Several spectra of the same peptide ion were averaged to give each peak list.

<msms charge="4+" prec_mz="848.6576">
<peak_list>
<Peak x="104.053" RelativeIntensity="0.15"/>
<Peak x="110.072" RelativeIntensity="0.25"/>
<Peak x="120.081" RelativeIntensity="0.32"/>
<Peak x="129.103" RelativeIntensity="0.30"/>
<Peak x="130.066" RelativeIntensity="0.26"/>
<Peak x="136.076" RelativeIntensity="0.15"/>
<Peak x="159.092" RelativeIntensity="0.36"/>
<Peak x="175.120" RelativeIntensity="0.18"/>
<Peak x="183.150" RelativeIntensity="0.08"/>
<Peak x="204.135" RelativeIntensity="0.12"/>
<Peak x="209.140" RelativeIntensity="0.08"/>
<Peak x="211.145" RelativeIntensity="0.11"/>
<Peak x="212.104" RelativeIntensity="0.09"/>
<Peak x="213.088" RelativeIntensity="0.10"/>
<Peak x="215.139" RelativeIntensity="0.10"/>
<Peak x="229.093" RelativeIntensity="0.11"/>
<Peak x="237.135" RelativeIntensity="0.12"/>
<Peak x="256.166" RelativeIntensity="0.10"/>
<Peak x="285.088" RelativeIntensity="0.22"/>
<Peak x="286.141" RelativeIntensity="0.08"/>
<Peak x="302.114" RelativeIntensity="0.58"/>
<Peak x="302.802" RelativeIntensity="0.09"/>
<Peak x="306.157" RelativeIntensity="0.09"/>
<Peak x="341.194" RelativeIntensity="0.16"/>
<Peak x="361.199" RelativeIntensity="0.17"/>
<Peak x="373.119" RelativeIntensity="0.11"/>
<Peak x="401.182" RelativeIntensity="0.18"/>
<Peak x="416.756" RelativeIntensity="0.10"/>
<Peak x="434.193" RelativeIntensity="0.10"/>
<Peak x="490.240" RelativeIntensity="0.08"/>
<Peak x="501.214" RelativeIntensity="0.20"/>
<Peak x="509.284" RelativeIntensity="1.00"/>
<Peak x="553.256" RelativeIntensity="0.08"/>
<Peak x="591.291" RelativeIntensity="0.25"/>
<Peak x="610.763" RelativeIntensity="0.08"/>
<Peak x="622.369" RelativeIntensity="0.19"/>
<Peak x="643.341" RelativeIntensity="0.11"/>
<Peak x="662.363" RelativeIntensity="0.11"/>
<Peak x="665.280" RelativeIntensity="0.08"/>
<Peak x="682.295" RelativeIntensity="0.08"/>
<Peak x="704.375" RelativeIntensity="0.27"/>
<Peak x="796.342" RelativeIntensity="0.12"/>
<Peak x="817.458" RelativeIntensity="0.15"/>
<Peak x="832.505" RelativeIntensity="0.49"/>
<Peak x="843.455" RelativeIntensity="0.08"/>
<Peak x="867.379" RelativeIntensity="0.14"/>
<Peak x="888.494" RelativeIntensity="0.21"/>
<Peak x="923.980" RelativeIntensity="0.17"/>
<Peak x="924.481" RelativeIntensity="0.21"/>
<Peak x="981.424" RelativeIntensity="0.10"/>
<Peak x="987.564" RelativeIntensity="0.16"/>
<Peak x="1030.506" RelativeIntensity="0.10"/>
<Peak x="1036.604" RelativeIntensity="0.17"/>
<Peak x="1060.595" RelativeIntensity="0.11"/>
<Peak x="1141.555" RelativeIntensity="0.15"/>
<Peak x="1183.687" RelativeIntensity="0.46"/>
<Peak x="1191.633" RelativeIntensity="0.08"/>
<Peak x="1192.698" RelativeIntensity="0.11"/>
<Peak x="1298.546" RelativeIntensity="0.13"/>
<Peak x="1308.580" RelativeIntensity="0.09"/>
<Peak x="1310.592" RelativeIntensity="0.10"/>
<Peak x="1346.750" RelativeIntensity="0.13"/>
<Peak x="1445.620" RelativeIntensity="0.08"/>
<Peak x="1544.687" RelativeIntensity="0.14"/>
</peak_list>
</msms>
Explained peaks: y1 +R (175.120), y2 +W (361.199), y3 +E (490.240), y4 +T (591.291), y5 +I (704.375), y6 +L (817.458), y7 +A (888.494), y8 +V (987.564), y10 +PV (1183.687), y11 +Y (1346.750), y15++ (923.980), b2 +HV (237.135), b5 +ANM (553.256), b6 +E (682.295), b7 +N (796.342), b8 +A (867.379), b8++ (434.193), a2 (209.140), int(PDC(+57.02)) (373.119), int(PDC(+57.02)K) (501.214), Imm-M (104.053), Imm-H (110.072), Imm-F (120.081), Imm-Y (136.076), Imm-W (159.092), y15++ isotope (924.481)
Best candidate: HVANMENAN(+0.98)STEFVPDC(+57.02)KYPVVALITEWR, 99%
Mods: deamidation on N9 and carbamidomethylation on C17; Theoretical neutral mass: 3390.6013 Da; Cleavages seen: 16 of 28; Organism: Escherichia coli; Stretches of unproven order: H1-V2, A3-M5, N9-V14, P15-K18, P20-V21

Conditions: Sample organism: Escherichia coli. Method used for fragmentation: HCD.